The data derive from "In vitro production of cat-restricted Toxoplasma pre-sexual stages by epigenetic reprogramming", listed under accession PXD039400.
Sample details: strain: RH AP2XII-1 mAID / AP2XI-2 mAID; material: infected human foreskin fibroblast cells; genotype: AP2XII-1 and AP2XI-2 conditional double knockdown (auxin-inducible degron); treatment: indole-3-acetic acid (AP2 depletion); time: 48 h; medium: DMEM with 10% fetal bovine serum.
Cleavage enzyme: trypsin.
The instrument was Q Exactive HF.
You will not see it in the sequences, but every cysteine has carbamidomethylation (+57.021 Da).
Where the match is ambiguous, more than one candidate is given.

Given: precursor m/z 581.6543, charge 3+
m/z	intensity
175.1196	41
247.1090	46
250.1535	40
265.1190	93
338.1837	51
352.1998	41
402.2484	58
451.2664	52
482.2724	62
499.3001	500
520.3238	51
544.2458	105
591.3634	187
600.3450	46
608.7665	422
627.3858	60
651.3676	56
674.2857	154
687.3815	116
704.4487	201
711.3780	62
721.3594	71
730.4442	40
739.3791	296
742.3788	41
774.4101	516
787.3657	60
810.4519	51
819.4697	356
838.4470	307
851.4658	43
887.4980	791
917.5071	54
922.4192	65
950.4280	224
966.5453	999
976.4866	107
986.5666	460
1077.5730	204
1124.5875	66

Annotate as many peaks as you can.
y1+ = 175.1196, y4++ = 250.1535, a2+ = 265.1190, internal-THV = 338.1837, internal-LTH = 352.1998, y3+ = 402.2484, internal-LTHV = 451.2664, y4-NH3+ = 482.2724, y4+ = 499.3001, y5+ = 600.3450, y6+ = 687.3815, b6-H2O+ = 739.3791, y7+ = 774.4101, b7-H2O+ = 838.4470, y8+ = 887.4980, y9+ = 986.5666

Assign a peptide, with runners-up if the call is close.
EYLLTHVLSSTPLNR
Est. probability: 99%

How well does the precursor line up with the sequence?
The computed m/z is 581.6527; the error is therefore +2.7 ppm.

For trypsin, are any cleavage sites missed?
Zero.

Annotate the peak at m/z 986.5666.
m/z: 986.5666 | Ion: y9+ | Description: the last 9 residues (VLSSTPLNR), charge 1+